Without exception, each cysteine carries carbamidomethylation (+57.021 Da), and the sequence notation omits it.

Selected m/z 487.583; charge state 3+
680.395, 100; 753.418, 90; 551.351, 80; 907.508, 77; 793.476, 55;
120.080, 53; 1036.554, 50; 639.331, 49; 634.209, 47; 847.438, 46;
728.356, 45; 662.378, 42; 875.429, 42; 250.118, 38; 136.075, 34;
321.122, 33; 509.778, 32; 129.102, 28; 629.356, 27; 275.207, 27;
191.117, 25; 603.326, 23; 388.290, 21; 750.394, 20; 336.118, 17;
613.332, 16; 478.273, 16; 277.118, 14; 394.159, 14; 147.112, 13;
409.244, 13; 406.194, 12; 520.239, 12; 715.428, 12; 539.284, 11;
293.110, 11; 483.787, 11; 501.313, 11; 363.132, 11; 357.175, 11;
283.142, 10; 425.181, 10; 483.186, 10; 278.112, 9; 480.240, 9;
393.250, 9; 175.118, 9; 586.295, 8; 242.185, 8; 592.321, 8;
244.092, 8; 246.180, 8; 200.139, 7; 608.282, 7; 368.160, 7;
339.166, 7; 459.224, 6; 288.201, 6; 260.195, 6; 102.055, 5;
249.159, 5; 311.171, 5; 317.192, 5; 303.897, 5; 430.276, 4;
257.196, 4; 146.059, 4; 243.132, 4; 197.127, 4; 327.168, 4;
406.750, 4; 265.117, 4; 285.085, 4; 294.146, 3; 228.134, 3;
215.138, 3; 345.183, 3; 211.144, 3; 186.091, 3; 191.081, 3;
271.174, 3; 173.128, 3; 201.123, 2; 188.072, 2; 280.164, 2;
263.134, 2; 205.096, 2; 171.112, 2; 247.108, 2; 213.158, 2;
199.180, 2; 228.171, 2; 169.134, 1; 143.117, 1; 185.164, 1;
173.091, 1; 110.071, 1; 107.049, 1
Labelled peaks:
y1: 147.112
y2: 275.207
y3: 388.290
y4: 551.351
y5: 680.395
y6: 793.476
y7: 907.508
y8: 1036.554
y9(2+): 592.321
b2: 278.112
b3: 425.181
y1-H2O: 129.102
y2-H2O: 257.196
y5-H2O: 662.378
y8-H2O(2+): 509.778
a2: 250.118
int. NI-CO: 200.139
int. IE-CO: 215.138
int. NI: 228.134
int. LK: 242.185
int. IE: 243.132
int. EN: 244.092
int. EY-CO: 265.117
int. FE: 277.118
int. EY: 293.110
int. ENI-H2O: 339.166
int. ENI: 357.175
int. IEY: 406.194
int. NIEY: 520.239
immonium E: 102.055
immonium F: 120.080
immonium Y: 136.075
ID: NYFENIEYLKK
Match probability: 0.99
Close rivals: none close
Modified residues: none | Molecular formula: C69H101N15O20 | Calculated mass: 1459.7347 Da | Share of listed intensity explained: 51% | Backbone bonds with an ion: 9 of 10 | Protein: MTHFR SAM-binding regulatory domain-containing protein (PPAR00522_LOCUS14581, A0A7S0YJX9) | Residues: 171-181 | Observed mass: 1459.727 Da | Residues whose order the peaks leave open: N1-Y2

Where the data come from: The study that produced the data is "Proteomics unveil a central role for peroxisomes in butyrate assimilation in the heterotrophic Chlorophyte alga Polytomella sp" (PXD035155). Sample from Polytomella sp. SAG 198.80. The sample: strain: SAG 198.80; material: cells; medium: HBP medium with butyrate (1 gC/L); time: exponential growth phase. enzyme=trypsin. Instrument used: Q Exactive HF.